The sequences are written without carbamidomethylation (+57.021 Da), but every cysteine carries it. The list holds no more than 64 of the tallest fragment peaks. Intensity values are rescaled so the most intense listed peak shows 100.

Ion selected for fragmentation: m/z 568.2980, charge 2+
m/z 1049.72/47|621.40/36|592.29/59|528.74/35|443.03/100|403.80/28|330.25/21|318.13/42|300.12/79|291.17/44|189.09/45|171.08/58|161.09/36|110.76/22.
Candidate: TSELIATESGK
Chance of being right: 90%
Mods: none
Molecular formula: C47H82N12O20
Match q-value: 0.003
Source protein: Lipoprotein (HMPREF9195_00450, A0AA87NS37)
Position in protein: 115-125
Residues the ladder does not order: T1-S2, A6-E8, S9-K11
Interpreted peaks: 161.09 [a2], 171.08 [b2-H2O], 189.09 [b2], 291.17 [y3], 300.12 [b3-H2O], 318.13 [b3], 592.29 [y6]

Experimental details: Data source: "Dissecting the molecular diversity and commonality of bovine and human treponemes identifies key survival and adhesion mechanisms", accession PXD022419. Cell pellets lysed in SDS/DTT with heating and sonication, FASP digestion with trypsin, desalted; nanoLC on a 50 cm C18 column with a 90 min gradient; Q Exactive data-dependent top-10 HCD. Recorded for this sample: material: cell pellet. The digesting enzyme was trypsin. MS used: Q Exactive.